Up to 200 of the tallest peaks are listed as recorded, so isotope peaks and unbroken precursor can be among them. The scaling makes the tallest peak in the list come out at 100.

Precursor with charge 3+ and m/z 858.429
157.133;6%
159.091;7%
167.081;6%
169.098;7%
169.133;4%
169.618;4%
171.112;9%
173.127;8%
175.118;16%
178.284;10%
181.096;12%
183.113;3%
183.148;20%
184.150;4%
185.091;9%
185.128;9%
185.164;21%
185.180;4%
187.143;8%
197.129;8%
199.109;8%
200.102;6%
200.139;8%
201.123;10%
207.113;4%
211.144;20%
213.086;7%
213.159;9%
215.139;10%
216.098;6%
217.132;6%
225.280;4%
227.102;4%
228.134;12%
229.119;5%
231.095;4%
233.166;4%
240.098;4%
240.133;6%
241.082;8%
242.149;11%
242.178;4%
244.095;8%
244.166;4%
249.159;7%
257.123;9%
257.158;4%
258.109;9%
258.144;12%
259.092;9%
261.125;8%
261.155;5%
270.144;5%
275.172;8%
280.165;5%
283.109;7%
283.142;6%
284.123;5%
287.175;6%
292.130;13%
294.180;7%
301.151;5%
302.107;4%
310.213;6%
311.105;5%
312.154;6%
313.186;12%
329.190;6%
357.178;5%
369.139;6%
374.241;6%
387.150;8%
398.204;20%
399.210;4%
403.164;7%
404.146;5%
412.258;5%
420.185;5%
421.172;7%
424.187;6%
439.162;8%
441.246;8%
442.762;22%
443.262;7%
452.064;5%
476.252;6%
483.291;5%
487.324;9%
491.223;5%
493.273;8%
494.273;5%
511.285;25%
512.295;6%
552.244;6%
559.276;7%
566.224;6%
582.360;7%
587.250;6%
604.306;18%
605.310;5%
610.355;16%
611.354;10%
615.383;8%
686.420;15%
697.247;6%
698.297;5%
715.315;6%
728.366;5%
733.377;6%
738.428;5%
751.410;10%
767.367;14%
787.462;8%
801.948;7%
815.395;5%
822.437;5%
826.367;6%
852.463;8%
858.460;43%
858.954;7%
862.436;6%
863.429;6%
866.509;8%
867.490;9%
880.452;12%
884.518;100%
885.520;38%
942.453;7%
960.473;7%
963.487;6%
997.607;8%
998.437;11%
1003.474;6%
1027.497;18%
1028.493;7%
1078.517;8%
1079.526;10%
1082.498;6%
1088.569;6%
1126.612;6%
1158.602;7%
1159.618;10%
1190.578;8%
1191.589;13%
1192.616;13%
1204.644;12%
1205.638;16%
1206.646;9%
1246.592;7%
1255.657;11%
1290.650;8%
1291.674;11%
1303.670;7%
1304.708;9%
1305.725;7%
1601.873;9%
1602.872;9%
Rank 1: IAQQYYLM[Oxidation]YQEEIPTAQLVQK, probable
Molecular formula: C117H181N27O36S
Monoisotopic mass: 2572.2883 Da
Cleavages seen: 15 of 20
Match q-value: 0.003
Measured neutral mass: 2572.265 Da
Peaks accounted for:
884.518: y8
885.520: y8 isotope
511.285: PTAQL internal
442.762: y8++
398.204: PTAQ internal
604.306: b5
1027.497: b8
610.355: PTAQLV internal
686.420: y6
767.367: b6
313.186: b3
880.452: b7
258.144: y2-NH3
611.354: PTAQLV internal isotope
185.128: b2
487.324: y4
867.490: y8-NH3
997.607: y9
787.462: y7
441.246: b4
275.172: y2
387.150: QEE internal
852.463: a7
439.162: M[Oxidation]YQ internal
615.383: y5
866.509: y8-H2O
421.172: YQE internal
443.262: y8++ isotope
1028.493: b8 isotope
403.164: YQE-H2O internal
587.250: YYLM[Oxidation] internal
863.429: b7-NH3
157.133: a2
862.436: b7-H2O
283.142: TAQ-H2O internal
424.187: YLM[Oxidation] internal
369.139: QEE-H2O internal
374.241: y3
420.185: QQY internal
270.144: PTA internal
301.151: TAQ internal
491.223: AQQY internal
605.310: b5 isotope
412.258: AQLV internal
244.166: y4++
399.210: PTAQ internal isotope

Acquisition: Proteolytic enzyme: trypsin. Instrument = Orbitrap Fusion Lumos.